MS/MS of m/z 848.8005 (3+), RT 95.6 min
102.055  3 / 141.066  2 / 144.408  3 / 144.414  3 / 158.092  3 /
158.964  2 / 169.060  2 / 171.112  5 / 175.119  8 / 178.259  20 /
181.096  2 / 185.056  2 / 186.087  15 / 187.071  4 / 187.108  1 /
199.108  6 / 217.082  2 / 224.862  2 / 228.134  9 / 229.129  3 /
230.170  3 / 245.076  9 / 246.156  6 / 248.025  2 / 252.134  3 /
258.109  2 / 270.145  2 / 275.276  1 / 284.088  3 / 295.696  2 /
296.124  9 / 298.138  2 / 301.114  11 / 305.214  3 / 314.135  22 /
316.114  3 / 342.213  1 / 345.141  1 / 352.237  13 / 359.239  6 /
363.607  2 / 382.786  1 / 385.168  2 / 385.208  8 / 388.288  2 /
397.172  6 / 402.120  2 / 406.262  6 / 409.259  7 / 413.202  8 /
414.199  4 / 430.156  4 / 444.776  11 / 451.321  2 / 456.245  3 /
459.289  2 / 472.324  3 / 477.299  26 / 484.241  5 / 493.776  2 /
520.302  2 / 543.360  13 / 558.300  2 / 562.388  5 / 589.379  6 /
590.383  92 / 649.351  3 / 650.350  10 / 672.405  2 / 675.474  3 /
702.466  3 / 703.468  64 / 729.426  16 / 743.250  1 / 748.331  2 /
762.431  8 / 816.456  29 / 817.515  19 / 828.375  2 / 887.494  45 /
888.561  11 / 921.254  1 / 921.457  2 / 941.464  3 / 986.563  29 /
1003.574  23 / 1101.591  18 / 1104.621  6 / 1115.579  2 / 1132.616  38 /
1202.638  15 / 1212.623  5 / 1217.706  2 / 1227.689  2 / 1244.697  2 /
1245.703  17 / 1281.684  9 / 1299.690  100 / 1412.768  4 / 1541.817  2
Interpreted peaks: y_1+ 175.12, y_2+ 246.16, y_3+ 359.24, y_4+ 472.32, y_5+ 543.36, y_6+ 672.41, y_7+ 729.43, y_8+ 816.46, y_9+ 887.49, y_10+ 986.56, y_11+ 1101.59, y_12+ 1202.64, y_13+ 1299.69, y_13++ 650.35, y_14+ 1412.77, y_15+ 1541.82, y_18++ 921.46, b_1+ 406.26, b_2+ 477.30, b_3+ 590.38, b_4+ 703.47, b_5+ 817.52, b_7+ 1003.57, b_8+ 1132.62, b_9+ 1245.70, y_1-NH3+ 158.09, y_2-NH3+ 229.13, y_3-NH3+ 342.21, y_13-H2O+ 1281.68, b_2-H2O+ 459.29, b_9-H2O+ 1227.69, a_3+ 562.39, a_4+ 675.47, a_8+ 1104.62, a_9+ 1217.71, internal-VA 171.11, internal-PT-H2O 181.10, internal-NA 186.09, internal-AD 187.07, internal-PT 199.11, internal-TD 217.08, internal-IN 228.13, internal-DE 245.08, internal-GEA 258.11, internal-PTD-H2O 296.12, internal-NAD 301.11, internal-PTD 314.14, internal-ADE 316.11, internal-ASGE 345.14, internal-PTDV 413.20, internal-INAD 414.20, internal-NADE 430.16, internal-PTDVA 484.24, imm E 102.06, whole tag 305.21
Proposed peptide: (tmtpro)-TALINADELPTDVASGEALLAR, 0.99
Molecular formula: C104[13C]7H187N27[15N]2O38
Error: +1.2 ppm
Cleavages seen: 20 of 21
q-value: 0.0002
Source protein: Spectrin alpha chain, erythrocytic 1 (Spta1, P08032)
Location: 388-409
Measured neutral mass: 2543.380 Da

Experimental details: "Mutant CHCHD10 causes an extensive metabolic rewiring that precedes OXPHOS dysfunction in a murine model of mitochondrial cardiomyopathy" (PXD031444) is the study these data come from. The origin of the sample is Mus musculus. The sample: material: heart. Digestion: trypsin. Instrument used: Orbitrap Fusion Lumos. Fragmentation used: HCD.